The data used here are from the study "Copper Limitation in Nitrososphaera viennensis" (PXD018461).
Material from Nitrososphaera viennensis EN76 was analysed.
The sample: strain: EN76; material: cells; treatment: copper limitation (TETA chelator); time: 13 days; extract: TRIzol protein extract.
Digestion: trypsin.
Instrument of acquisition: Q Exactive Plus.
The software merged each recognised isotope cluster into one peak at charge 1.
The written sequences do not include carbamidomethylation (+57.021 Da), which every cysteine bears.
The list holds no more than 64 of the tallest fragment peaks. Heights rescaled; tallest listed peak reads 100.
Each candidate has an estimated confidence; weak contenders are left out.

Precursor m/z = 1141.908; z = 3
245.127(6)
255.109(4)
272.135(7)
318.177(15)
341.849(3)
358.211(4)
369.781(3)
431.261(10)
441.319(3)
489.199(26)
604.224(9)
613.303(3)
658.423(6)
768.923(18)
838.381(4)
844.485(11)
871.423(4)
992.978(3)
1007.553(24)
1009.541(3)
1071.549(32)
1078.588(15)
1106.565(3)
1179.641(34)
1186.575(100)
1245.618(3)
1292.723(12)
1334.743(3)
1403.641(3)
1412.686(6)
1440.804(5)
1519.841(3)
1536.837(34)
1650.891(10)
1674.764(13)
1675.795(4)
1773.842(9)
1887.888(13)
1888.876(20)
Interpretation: DRPPLEYSIDPEFDVNPFLTAYADKVINGK
Conf.: high
Other contenders: none
Calculated monoisotopic mass: 3422.7034 Da
Explained intensity: 90%
Cleavages seen: 17 of 29
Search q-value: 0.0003
Source protein: Uncharacterized protein (NVIE_006830, A0A060HH54)
Residues whose order the peaks leave open: D1-R2, P3-Y7, S8-I9, P11-E12, F13-D14, A23-D24, K25-V26, N28-K30
Identified fragments: 245.127: internal PF | 255.109: b2-NH3 | 272.135: b2 | 318.177: y3 | 358.211: internal PFL | 431.261: y4 | 489.199: internal DPEF | 658.423: y6 | 768.923: y14++ | 844.485: y8 | 871.423: b7 | 992.978: b17++ | 1007.553: y9 | 1071.549: b9 | 1078.588: y10 | 1179.641: y11 | 1186.575: b10 | 1292.723: y12 | 1412.686: b12 | 1519.841: y14-NH3 | 1536.837: y14 | 1650.891: y15 | 1674.764: b14 | 1773.842: b15 | 1887.888: b16 | 1888.876: b16 M+1